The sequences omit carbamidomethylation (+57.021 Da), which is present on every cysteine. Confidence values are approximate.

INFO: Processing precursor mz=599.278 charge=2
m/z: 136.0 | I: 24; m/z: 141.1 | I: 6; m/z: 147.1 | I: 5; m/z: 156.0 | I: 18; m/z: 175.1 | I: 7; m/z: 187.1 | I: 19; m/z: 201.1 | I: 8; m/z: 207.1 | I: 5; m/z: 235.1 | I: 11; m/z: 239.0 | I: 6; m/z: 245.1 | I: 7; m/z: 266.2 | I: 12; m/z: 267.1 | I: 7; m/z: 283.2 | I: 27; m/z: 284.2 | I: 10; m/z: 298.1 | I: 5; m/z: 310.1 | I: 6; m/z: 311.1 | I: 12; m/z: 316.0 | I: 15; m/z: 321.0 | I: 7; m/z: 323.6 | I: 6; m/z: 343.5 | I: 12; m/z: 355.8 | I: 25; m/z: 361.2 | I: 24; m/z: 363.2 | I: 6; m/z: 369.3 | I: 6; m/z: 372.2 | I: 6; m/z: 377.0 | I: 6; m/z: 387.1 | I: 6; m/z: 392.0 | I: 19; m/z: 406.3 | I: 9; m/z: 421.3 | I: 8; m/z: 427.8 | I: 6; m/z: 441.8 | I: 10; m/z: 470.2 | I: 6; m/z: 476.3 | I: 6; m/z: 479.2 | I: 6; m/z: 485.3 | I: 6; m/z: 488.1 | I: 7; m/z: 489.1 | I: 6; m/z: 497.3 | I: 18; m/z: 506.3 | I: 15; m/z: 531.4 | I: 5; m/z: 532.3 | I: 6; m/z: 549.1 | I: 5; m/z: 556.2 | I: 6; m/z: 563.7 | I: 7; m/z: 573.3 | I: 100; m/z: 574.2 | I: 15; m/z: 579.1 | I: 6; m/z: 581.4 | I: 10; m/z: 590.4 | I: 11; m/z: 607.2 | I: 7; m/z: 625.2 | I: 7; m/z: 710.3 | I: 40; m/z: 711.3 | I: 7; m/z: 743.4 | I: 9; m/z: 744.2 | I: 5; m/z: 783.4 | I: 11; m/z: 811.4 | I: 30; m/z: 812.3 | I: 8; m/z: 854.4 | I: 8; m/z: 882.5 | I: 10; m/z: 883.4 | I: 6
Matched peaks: y1 +R at 175.1, y3 +SV at 361.2, y4 +D at 476.3, y5 +P at 573.3, y6 +H at 710.3, y6²⁺ at 355.8, y7 +T at 811.4, y7²⁺ at 406.3, y8 +A at 882.5, y8²⁺ at 441.8, y9²⁺ +E at 506.3, b2 +AD at 187.1, b3 +E at 316.0, b4 +A at 387.1, b5 +T at 488.1, b6 +H at 625.2, y5-NH3 at 556.2, b3-H2O at 298.1, b5-H2O at 470.2, b6-H2O at 607.2, parent-H2O²⁺ at 590.4, y5 isotope at 574.2, y6 isotope at 711.3, y7 isotope at 812.3, y8 isotope at 883.4
Sequences that fit:
- ADEATHPDSVR [very high, 99%]
Bond coverage: 8 of 10
From protein: RT-TIP (LOC101250514, A0A3Q7HUU2)
Protein positions: 11-21
Measured neutral mass: 1196.541 Da

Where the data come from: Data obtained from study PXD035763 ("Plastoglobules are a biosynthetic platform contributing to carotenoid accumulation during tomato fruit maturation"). Sample from Solanum lycopersicum. Experimental condition: strain: Micro-Tom; material: fruit plastoglobules. Digestion was done with trypsin. Mass spectrometer: Orbitrap Exploris 480. Low-resolution MS/MS; allow 0.5 m/z on fragment masses.